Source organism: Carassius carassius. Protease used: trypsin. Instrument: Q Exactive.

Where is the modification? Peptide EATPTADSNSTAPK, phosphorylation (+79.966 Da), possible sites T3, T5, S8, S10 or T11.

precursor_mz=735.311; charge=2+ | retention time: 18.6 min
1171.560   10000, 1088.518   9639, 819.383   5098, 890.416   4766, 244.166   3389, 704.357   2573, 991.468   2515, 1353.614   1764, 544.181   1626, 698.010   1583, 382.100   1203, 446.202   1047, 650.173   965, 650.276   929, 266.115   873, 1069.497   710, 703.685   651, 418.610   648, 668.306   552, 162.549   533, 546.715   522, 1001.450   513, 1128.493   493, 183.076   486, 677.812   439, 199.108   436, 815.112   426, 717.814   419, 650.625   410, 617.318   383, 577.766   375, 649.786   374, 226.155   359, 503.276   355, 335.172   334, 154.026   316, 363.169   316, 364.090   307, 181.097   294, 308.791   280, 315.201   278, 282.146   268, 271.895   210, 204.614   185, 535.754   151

The site is T3, and the peptide is written EAT(+79.97)PTADSNSTAPK. Take b3 at 382.100, y10 at 991.468 and y11 at 1088.518: this evidence fits T3 and not T5. For y8 at 819.383, y9 at 890.416 and y11 at 1088.518, T3 gives a match and placement on S8 gives none. ion(s): y8 at 819.383, y9 at 890.416 and y11 at 1088.518 | fits: T3 | does not fit: S10.

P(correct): 0.99
Fragment matches:
181.097 PT-H2O internal
183.076 b2-H2O
199.108 PT internal
226.155 y2-H2O
244.166 y2
315.201 y3
364.090 b3-H2O
382.100 b3
503.276 y5
535.754 y11-H2O++
617.318 y6
704.357 y7
819.383 y8
890.416 y9
991.468 y10
1088.518 y11
1171.560 y12-H3PO4